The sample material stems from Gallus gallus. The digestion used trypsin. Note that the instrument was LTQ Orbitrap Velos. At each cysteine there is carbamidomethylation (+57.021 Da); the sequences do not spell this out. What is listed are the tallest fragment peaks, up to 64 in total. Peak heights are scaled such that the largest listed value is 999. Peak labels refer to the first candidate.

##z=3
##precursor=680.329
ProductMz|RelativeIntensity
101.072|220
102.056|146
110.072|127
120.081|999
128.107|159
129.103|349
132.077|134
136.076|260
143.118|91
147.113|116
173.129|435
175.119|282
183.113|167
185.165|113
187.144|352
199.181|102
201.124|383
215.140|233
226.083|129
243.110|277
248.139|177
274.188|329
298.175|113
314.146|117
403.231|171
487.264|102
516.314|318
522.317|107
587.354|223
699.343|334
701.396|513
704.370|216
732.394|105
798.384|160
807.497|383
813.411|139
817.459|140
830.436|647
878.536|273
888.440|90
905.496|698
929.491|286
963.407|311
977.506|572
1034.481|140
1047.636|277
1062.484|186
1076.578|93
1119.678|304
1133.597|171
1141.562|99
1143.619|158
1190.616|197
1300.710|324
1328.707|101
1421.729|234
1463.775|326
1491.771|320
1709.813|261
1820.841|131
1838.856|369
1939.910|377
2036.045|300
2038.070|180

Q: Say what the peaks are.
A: y1 +R 175.119 | y2 +V 274.188 | y3 +E 403.231 | y4 +L 516.314 | y5 +A 587.354 | y6 +N 701.396 | y7 +E 830.436 | y8 +F 977.506 | y9 +V 1076.578 | y10 +N 1190.616 | y14 1709.813 | y15 +E 1838.856 | y16 +T 1939.910 | b2 +VT 201.124 | b8 963.407 | b9 +V 1062.484 | y7-NH3 813.411 | y11-H2O 1300.710 | y15-H2O 1820.841 | b2-H2O 183.113 | a2 173.129 | a9 1034.481 | Imm-E 102.056 | Imm-F 120.081

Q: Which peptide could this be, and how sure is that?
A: VTEDEM[Oxidation]KNVFENALEVR
Certainty: 99%

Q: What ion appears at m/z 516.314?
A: The peak at m/z 516.314 is y4: the last 4 residues (LEVR), charge 1+.

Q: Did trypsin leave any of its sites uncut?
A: 1, namely after K7.